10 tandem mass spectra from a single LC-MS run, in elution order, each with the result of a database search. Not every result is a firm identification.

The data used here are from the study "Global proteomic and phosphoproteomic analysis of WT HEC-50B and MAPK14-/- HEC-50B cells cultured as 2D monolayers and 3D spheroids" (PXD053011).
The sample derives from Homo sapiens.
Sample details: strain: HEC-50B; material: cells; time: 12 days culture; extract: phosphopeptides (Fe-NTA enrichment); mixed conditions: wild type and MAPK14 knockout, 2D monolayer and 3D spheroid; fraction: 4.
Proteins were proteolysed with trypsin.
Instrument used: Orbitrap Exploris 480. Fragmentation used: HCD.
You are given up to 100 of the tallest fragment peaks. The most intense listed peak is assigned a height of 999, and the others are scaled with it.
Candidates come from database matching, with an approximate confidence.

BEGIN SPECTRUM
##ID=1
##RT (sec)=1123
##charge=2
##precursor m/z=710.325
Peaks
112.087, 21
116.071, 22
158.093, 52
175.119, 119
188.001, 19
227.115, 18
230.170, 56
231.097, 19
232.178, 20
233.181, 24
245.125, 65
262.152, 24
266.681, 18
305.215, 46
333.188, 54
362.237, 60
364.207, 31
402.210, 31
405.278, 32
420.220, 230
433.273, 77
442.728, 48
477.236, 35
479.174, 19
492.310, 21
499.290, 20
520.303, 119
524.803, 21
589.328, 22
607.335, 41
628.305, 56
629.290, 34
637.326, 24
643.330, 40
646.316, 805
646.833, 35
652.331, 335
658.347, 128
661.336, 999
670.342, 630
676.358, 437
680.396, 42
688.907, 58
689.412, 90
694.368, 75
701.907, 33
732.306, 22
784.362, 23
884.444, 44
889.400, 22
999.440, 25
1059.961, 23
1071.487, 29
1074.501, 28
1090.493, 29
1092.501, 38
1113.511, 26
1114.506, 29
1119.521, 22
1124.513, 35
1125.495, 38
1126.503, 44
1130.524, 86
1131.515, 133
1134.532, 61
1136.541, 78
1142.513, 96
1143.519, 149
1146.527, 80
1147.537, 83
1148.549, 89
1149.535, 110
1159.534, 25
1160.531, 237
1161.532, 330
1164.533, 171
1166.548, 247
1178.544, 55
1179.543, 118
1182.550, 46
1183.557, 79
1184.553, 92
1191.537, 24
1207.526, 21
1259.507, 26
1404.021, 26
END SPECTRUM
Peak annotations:
| m/z | ion |
|---|---|
| 175.119 | y_1 |
| 262.152 | y_2 |
| 333.188 | y_3 |
| 420.220 | y_4 |
| 646.316 | y_6 |
| 362.237 | b_1 |
| 433.273 | b_2 |
| 520.303 | b_3 |
| 607.335 | b_4 |
| 158.093 | y_1-NH3 |
| 245.125 | y_2-NH3 |
| 402.210 | y_4-H2O |
| 628.305 | y_6-H2O |
| 629.290 | y_6-NH3 |
| 889.400 | y_9-H3PO4 |
| 589.328 | b_4-H2O |
| 676.358 | b_5-H3PO4 |
| 1147.537 | b_10-H3PO4 |
| 405.278 | a_2 |
| 492.310 | a_3 |
| 661.336 | precursor-H3PO4++ |
| 112.087 | imm R-NH3 |
| 305.215 | cleaved tag |
| 1148.549 | b_10-H3PO4 iso1 |
Peptide matches:
* (tmtpro)-GASSS(ph)PESASR (confidence 98%)
Explained intensity: 43%
Cleavages seen: 9 of 10
Source protein: Transcription cofactor vestigial-like protein 4 (VGLL4, Q14135)

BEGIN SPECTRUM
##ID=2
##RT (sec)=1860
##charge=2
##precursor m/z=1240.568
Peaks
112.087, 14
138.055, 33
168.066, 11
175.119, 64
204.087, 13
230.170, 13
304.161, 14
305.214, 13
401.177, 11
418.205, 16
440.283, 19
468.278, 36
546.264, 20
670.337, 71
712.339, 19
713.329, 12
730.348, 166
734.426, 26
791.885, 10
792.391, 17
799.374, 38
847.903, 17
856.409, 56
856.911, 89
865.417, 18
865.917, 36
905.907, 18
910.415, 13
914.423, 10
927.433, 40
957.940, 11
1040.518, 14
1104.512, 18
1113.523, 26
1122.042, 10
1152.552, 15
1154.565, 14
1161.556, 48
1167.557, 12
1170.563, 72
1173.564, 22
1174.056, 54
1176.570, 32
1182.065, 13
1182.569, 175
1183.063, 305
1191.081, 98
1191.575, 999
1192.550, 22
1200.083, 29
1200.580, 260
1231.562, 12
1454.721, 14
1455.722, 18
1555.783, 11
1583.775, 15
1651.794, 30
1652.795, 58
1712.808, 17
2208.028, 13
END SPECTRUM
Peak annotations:
| m/z | ion |
|---|---|
| 175.119 | y_1 |
| 304.161 | y_2 |
| 418.205 | y_3 |
| 546.264 | y_4 |
| 730.348 | y_6 |
| 468.278 | b_1 |
| 670.337 | b_3 |
| 799.374 | b_4 |
| 927.433 | b_5 |
| 1040.518 | b_6 |
| 1154.565 | b_7 |
| 1454.721 | b_10 |
| 1583.775 | b_11 |
| 792.391 | b_11++ |
| 401.177 | y_3-NH3 |
| 712.339 | y_6-H2O |
| 713.329 | y_6-NH3 |
| 1712.808 | y_15-H3PO4 |
| 914.423 | y_16-H3PO4++ |
| 957.940 | y_17-H3PO4++ |
| 910.415 | b_5-NH3 |
| 1652.795 | b_12-H3PO4 |
| 2208.028 | b_17-H3PO4 |
| 1104.512 | b_17-H3PO4++ |
| 440.283 | a_1 |
| 1191.575 | precursor-H3PO4++ |
| 1231.562 | precursor-H2O++ |
| 112.087 | imm R-NH3 |
| 305.214 | cleaved tag |
| 1455.722 | b_10 iso1 |
Peptide matches:
* (tmtpro)-YSDEQLNSGRQ(deam)S(ph)PSQNER (confidence 60%)
* (tmtpro)-YSDEQLNSGRQS(ph)PSQNER as its M+1 isotope (confidence 25%)
Source protein: Adenomatous polyposis coli protein (APC, P25054)

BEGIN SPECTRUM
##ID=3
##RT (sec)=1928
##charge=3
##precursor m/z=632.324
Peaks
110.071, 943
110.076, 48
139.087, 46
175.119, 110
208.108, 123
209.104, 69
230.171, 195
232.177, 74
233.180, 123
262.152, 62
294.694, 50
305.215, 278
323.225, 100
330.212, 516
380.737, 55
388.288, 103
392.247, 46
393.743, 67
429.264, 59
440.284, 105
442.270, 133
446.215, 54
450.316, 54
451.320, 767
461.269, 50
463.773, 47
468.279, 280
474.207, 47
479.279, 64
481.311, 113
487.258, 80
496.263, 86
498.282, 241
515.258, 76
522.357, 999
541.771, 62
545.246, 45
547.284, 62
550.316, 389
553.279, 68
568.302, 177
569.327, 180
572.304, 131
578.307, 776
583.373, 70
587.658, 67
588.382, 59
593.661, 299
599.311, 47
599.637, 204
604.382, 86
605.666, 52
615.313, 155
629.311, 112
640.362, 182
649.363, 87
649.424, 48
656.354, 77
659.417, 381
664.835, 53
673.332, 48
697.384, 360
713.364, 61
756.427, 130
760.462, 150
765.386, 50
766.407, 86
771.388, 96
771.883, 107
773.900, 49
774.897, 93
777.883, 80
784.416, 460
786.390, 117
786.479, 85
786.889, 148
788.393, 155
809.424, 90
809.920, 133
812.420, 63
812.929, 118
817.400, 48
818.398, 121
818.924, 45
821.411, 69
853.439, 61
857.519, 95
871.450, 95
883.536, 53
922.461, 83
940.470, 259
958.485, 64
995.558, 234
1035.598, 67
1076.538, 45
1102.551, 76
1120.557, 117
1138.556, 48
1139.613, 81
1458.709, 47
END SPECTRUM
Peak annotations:
| m/z | ion |
|---|---|
| 451.320 | y_1 |
| 522.357 | y_2 |
| 659.417 | y_3 |
| 330.212 | y_3++ |
| 760.462 | y_4 |
| 380.737 | y_4++ |
| 857.519 | y_5 |
| 429.264 | y_5++ |
| 468.279 | b_1 |
| 569.327 | b_2 |
| 640.362 | b_3 |
| 697.384 | b_4 |
| 784.416 | b_5 |
| 871.450 | b_6 |
| 463.773 | y_6-H3PO4++ |
| 766.407 | b_5-H2O |
| 853.439 | b_6-H2O |
| 940.470 | b_7-H3PO4 |
| 440.284 | a_1 |
| 756.427 | a_5 |
| 209.104 | int. HA |
| 110.071 | imm H |
| 305.215 | cleaved tag |
Peptide matches:
* (tmtpro)-YTAGSSS(ph)PTHAK(tmtpro) (confidence 98%)
Explained intensity: 45%
Cleavages seen: 11 of 11
Source protein: Claudin-11 (CLDN11, O75508)

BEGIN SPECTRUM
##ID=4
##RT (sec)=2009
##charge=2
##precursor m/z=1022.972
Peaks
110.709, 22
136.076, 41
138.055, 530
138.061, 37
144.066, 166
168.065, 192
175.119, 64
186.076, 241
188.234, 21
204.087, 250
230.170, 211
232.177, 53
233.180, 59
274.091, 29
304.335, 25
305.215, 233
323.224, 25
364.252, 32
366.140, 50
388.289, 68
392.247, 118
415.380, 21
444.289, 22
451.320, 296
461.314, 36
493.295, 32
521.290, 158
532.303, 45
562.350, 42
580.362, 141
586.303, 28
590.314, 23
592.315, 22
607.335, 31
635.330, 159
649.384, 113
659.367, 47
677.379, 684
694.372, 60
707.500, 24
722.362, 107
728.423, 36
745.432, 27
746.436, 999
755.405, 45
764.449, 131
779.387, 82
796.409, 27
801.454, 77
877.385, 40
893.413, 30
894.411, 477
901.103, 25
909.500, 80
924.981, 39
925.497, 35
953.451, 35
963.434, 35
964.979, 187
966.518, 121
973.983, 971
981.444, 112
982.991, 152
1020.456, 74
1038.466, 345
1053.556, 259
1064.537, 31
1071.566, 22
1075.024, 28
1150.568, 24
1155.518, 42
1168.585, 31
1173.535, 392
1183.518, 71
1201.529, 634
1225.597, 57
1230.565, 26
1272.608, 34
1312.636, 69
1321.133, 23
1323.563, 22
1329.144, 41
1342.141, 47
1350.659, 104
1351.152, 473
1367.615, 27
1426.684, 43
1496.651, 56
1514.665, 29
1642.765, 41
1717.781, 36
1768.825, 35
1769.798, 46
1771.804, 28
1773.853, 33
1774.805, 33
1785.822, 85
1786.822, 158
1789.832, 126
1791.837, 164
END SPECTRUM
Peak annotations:
| m/z | ion |
|---|---|
| 451.320 | y_1 |
| 580.362 | y_2 |
| 392.247 | b_1 |
| 521.290 | b_2 |
| 635.330 | b_3 |
| 722.362 | b_4 |
| 779.387 | b_5 |
| 894.411 | b_6 |
| 981.444 | b_7 |
| 1038.466 | b_8 |
| 1201.529 | b_9 |
| 562.350 | y_2-H2O |
| 649.384 | y_3-H3PO4 |
| 746.436 | y_4-H3PO4 |
| 909.500 | y_5-H3PO4 |
| 966.518 | y_6-H3PO4 |
| 1053.556 | y_7-H3PO4 |
| 1168.585 | y_8-H3PO4 |
| 1225.597 | y_9-H3PO4 |
| 1312.636 | y_10-H3PO4 |
| 1426.684 | y_11-H3PO4 |
| 877.385 | b_6-NH3 |
| 963.434 | b_7-H2O |
| 1020.456 | b_8-H2O |
| 1183.518 | b_9-H2O |
| 1367.615 | b_11-H3PO4 |
| 1496.651 | b_12-H3PO4 |
| 364.252 | a_1 |
| 493.295 | a_2 |
| 607.335 | a_3 |
| 694.372 | a_4 |
| 953.451 | a_7 |
| 1173.535 | a_9 |
| 973.983 | precursor-H3PO4++ |
| 136.076 | imm Y |
| 305.215 | cleaved tag |
Peptide matches:
* (tmtpro)-SENSGDSGYPS(ph)EK(tmtpro) (confidence 99%)
Explained intensity: 54%
Cleavages seen: 11 of 12
Source protein: Eukaryotic elongation factor 2 kinase (EEF2K, O00418)

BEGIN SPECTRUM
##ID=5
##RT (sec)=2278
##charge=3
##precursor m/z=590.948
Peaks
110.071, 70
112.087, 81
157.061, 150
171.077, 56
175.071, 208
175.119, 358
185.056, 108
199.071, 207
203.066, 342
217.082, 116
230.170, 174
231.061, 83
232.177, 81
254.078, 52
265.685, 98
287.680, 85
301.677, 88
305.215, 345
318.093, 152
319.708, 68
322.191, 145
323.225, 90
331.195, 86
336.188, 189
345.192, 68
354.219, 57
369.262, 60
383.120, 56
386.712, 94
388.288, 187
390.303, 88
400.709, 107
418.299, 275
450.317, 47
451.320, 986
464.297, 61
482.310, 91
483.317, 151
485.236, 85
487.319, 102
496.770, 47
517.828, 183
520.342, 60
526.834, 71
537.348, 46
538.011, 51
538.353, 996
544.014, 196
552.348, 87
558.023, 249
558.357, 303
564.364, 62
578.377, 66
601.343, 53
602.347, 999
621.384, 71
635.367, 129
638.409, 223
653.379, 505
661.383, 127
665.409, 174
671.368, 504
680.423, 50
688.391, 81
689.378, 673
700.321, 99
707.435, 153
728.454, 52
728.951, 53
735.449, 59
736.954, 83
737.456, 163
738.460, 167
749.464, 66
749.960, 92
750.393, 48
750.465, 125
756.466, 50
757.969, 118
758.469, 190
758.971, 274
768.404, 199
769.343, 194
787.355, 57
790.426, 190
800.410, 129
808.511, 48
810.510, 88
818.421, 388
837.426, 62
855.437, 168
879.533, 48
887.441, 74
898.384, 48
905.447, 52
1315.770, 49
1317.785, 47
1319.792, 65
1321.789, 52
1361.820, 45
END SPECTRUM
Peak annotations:
| m/z | ion |
|---|---|
| 451.320 | y_1 |
| 538.353 | y_2 |
| 653.379 | y_3 |
| 768.404 | y_4 |
| 855.437 | y_5 |
| 418.299 | b_1 |
| 700.321 | b_3 |
| 787.355 | b_4 |
| 520.342 | y_2-H2O |
| 635.367 | y_3-H2O |
| 750.393 | y_4-H2O |
| 837.426 | y_5-H2O |
| 487.319 | b_2-H3PO4 |
| 602.347 | b_3-H3PO4 |
| 689.378 | b_4-H3PO4 |
| 769.343 | b_4-H2O |
| 818.421 | b_5-H3PO4 |
| 898.384 | b_5-H2O |
| 905.447 | b_6-H3PO4 |
| 390.303 | a_1 |
| 318.093 | int. SDD |
| 305.215 | cleaved tag |
Peptide matches:
* (tmtpro)-LS(ph)DSESDDSK(tmtpro) (confidence 99%)
Explained intensity: 42%
Cleavages seen: 8 of 9
Source protein: Chromobox protein homolog 3 (CBX3, Q13185)

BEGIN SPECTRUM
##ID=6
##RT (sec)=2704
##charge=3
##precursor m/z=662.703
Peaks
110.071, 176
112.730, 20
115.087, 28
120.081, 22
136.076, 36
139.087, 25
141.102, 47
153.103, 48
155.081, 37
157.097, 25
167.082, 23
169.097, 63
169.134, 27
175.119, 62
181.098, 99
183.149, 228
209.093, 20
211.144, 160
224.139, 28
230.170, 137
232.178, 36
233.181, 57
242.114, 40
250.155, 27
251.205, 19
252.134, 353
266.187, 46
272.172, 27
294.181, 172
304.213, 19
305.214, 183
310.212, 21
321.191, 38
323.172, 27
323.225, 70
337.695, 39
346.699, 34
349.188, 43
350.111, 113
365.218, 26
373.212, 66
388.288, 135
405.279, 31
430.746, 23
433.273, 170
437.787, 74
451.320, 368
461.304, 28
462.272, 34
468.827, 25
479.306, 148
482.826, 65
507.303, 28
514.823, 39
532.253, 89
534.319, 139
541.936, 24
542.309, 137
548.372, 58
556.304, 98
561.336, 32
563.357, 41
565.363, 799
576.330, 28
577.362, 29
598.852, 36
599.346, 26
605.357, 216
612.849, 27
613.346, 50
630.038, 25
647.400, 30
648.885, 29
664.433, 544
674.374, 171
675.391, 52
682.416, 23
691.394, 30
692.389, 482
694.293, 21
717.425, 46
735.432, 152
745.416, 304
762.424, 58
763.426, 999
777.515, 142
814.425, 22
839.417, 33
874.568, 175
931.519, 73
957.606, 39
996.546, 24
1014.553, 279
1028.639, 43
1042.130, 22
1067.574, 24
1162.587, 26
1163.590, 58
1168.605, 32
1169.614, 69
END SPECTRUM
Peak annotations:
| m/z | ion |
|---|---|
| 451.320 | y_1 |
| 565.363 | y_2 |
| 664.433 | y_3 |
| 777.515 | y_4 |
| 874.568 | y_5 |
| 437.787 | y_5++ |
| 433.273 | b_1 |
| 534.319 | b_2 |
| 605.357 | b_3 |
| 692.389 | b_4 |
| 763.426 | b_5 |
| 931.519 | b_7 |
| 647.400 | y_3-NH3 |
| 957.606 | y_6-H3PO4 |
| 479.306 | y_6-H3PO4++ |
| 1028.639 | y_7-H3PO4 |
| 514.823 | y_7-H3PO4++ |
| 674.374 | b_4-H2O |
| 745.416 | b_5-H2O |
| 1014.553 | b_8-H3PO4 |
| 405.279 | a_1 |
| 577.362 | a_3 |
| 735.432 | a_5 |
| 630.038 | precursor-H3PO4+++ |
| 141.102 | int. AP-CO |
| 169.097 | int. AP |
| 183.149 | int. PL-CO |
| 211.144 | int. PL |
| 310.212 | int. PLV |
| 350.111 | int. PAT(ph) |
| 305.214 | cleaved tag |
Peptide matches:
* (tmtpro)-QTASAPAT(ph)PLVNK(tmtpro) (confidence 99%)
Explained intensity: 64%
Cleavages seen: 11 of 12
Source protein: Cordon-bleu protein-like 1 (COBLL1, Q53SF7)

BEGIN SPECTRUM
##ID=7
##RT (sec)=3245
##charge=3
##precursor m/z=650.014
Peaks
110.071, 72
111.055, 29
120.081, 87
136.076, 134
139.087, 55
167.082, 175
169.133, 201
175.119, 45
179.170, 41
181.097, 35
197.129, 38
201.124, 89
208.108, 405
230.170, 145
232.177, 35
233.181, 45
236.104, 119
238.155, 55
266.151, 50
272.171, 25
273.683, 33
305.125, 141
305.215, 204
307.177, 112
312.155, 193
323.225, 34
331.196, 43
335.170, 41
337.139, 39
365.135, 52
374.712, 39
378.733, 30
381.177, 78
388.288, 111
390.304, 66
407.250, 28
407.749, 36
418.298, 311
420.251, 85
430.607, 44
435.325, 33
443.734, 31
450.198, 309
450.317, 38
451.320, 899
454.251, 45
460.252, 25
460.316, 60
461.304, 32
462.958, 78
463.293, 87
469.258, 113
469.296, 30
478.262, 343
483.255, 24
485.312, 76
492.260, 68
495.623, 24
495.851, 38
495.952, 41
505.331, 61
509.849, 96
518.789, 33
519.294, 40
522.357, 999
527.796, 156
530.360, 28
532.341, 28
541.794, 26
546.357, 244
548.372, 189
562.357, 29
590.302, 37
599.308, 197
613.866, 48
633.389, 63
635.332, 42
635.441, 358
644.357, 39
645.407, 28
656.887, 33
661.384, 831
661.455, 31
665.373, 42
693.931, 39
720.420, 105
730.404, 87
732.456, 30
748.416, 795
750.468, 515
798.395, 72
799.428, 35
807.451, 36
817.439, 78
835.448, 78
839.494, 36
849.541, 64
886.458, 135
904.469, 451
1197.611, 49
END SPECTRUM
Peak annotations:
| m/z | ion |
|---|---|
| 451.320 | y_1 |
| 522.357 | y_2 |
| 635.441 | y_3 |
| 750.468 | y_4 |
| 849.541 | y_5 |
| 418.298 | b_1 |
| 546.357 | b_2 |
| 661.384 | b_3 |
| 748.416 | b_4 |
| 835.448 | b_5 |
| 505.331 | y_2-NH3 |
| 732.456 | y_4-H2O |
| 644.357 | b_3-NH3 |
| 730.404 | b_4-H2O |
| 817.439 | b_5-H2O |
| 904.469 | b_6-H3PO4 |
| 390.304 | a_1 |
| 633.389 | a_3 |
| 720.420 | a_4 |
| 807.451 | a_5 |
| 169.133 | int. PV-CO |
| 197.129 | int. PV |
| 312.155 | int. PVD |
| 305.215 | cleaved tag |
Peptide matches:
* (tmtpro)-LQDSSS(ph)PVDLAK(tmtpro) (confidence 98%)
Explained intensity: 55%
Cleavages seen: 10 of 11
Source protein: Nuclear receptor coactivator 2 (NCOA2, Q15596)

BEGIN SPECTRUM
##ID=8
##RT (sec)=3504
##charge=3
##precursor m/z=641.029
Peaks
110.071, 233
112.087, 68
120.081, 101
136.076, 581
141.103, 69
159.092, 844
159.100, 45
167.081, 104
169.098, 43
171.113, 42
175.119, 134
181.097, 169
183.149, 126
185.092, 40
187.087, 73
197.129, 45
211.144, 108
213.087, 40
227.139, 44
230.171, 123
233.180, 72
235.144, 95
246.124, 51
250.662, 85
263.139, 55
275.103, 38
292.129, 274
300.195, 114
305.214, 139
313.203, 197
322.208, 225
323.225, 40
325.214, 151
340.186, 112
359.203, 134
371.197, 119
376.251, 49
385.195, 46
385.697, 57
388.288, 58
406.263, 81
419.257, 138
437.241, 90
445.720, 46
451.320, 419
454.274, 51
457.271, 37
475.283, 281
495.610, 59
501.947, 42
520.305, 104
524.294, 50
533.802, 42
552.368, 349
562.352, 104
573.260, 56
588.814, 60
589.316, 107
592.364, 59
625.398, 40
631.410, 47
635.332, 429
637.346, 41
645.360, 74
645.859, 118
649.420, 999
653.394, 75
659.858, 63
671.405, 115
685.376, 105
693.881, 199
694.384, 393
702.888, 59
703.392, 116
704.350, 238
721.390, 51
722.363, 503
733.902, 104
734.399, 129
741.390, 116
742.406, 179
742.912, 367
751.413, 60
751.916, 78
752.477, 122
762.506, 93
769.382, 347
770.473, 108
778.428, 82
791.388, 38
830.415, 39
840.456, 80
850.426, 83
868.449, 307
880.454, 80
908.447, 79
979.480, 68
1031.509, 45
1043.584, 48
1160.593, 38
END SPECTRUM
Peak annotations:
| m/z | ion |
|---|---|
| 451.320 | y_1 |
| 552.368 | y_2 |
| 649.420 | y_3 |
| 325.214 | y_3++ |
| 762.506 | y_4 |
| 406.263 | b_1 |
| 573.260 | b_2 |
| 769.382 | b_4 |
| 868.449 | b_5 |
| 1031.509 | b_6 |
| 631.410 | y_3-H2O |
| 475.283 | b_2-H3PO4 |
| 671.405 | b_4-H3PO4 |
| 770.473 | b_5-H3PO4 |
| 741.390 | a_4 |
| 840.456 | a_5 |
| 136.076 | imm Y |
| 305.214 | cleaved tag |
Peptide matches:
* (tmtpro)-TS(ph)PVVYQLPTK(tmtpro) (confidence 99%)
Explained intensity: 32%
Cleavages seen: 9 of 10
Source protein: MAX gene-associated protein (MGA, Q8IWI9)

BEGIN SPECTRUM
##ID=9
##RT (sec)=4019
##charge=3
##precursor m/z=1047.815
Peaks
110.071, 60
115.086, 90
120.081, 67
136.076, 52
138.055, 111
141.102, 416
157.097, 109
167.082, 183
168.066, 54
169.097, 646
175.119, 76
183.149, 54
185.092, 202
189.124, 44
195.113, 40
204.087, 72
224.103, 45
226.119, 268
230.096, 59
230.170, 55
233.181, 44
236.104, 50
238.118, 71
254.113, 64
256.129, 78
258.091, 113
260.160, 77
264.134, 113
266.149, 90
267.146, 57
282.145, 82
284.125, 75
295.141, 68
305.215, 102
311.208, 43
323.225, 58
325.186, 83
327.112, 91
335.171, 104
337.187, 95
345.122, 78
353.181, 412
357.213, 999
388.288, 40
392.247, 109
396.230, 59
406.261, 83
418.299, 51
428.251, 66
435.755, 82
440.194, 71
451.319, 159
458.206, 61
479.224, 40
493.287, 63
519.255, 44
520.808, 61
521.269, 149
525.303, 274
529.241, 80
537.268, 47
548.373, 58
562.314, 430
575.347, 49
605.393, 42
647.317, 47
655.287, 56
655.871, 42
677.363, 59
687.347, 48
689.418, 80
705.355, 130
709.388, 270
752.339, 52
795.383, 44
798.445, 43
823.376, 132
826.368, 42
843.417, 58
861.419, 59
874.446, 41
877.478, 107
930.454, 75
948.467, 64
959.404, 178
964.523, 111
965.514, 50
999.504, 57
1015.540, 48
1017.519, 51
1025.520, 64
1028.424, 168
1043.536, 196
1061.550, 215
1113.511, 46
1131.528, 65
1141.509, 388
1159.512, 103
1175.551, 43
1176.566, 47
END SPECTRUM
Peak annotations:
| m/z | ion |
|---|---|
| 189.124 | y_2 |
| 260.160 | y_3 |
| 357.213 | y_4 |
| 428.251 | y_5 |
| 525.303 | y_6 |
| 709.388 | y_8 |
| 877.478 | y_10 |
| 392.247 | b_1 |
| 959.404 | b_6 |
| 1159.512 | b_8 |
| 562.314 | b_3-H3PO4 |
| 826.368 | b_5-H2O |
| 861.419 | b_6-H3PO4 |
| 948.467 | b_7-H3PO4 |
| 1028.424 | b_7-H2O |
| 1141.509 | b_8-H2O |
| 1131.528 | a_8 |
| 226.119 | int. PAG |
| 238.118 | int. APS-H2O |
| 256.129 | int. APS |
| 264.134 | int. PSP-H2O |
| 266.149 | int. PAP |
| 282.145 | int. PSP |
| 327.112 | int. PC(cam)S-H2O |
| 337.187 | int. PAPA |
| 345.122 | int. PC(cam)S |
| 353.181 | int. PAPS |
| 458.206 | int. SLPC(cam) |
| 521.269 | int. PAPSPA |
| 529.241 | int. PC(cam)SLA |
| 537.268 | int. PSPAPS |
| 305.215 | cleaved tag |
Peptide matches:
* (tmtpro)-STS(ph)PSDSLPC(cam)SLAGS(ph)PAPSPAPSPAPAGL as its M+1 isotope (confidence 40%)
* (tmtpro)-STS(ph)PSDSLPC(cam)SLAGSPAPS(ph)PAPSPAPAGL as its M+1 isotope (confidence 35%)
* (tmtpro)-STS(ph)PSDS(ph)LPC(cam)SLAGSPAPSPAPSPAPAGL as its M+1 isotope (confidence 10%)
* (tmtpro)-STS(ph)PSDSLPC(cam)S(ph)LAGSPAPSPAPSPAPAGL as its M+1 isotope (confidence 5%)
Source protein: Krueppel-like factor 16 (KLF16, Q9BXK1)

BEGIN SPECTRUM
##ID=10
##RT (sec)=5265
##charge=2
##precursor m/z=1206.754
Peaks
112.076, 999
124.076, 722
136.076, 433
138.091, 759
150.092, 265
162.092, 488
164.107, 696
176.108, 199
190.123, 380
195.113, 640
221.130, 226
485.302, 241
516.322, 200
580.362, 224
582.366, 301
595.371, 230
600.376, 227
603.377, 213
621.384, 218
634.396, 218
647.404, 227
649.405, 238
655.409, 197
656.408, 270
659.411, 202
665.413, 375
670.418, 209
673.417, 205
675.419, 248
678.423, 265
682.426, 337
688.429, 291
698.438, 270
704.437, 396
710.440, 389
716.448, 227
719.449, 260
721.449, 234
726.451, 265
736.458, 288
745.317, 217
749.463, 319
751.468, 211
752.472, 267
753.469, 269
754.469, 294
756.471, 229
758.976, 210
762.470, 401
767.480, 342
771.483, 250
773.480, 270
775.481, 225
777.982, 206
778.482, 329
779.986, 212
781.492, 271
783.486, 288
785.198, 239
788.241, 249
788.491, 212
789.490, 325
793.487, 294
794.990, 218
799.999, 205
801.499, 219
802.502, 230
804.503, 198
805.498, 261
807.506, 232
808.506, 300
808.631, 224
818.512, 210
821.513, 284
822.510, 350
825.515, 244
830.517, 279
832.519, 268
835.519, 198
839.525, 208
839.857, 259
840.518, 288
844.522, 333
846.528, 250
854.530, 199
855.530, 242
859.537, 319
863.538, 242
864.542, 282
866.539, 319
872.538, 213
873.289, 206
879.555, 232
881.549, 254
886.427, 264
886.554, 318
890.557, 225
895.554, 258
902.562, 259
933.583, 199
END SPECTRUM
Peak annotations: nothing assigned
Peptide matches: unidentified